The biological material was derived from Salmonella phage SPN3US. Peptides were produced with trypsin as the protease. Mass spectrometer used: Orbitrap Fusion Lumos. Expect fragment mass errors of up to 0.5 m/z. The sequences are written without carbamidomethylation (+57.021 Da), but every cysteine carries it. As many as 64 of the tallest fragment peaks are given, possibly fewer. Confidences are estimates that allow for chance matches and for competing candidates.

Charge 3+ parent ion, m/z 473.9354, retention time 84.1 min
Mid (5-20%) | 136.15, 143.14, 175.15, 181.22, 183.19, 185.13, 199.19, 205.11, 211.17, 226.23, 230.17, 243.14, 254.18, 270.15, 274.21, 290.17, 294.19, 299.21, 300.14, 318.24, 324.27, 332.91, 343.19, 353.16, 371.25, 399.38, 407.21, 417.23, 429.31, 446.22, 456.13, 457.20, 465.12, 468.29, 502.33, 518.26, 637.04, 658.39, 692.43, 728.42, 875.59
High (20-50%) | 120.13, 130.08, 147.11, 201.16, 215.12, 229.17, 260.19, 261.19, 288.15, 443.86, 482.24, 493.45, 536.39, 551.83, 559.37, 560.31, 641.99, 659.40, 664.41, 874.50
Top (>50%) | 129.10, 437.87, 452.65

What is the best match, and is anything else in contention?
1. M[+15.9949]GLVEPLKELFK | 0.99

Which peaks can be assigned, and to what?
m/z 120.13: Imm-F
m/z 129.10: y(1)-18
m/z 147.11: y(1)
m/z 205.11: b(2)
m/z 260.19: y(6)^3
m/z 290.17: a(3)
m/z 294.19: y(2)
m/z 300.14: b(3)-18
m/z 318.24: b(3)
m/z 332.91: y(5)^2
m/z 407.21: y(3)
m/z 417.23: b(4)
m/z 437.87: y(7)^2
m/z 502.33: y(8)^2
m/z 518.26: y(4)-18 or a(5)
m/z 536.39: y(4)
m/z 551.83: y(9)^2
m/z 637.04: y(11)^2
m/z 664.41: y(5)
m/z 874.50: y(7)
m/z 875.59: y(7) iso1

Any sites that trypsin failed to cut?
1, namely after K8.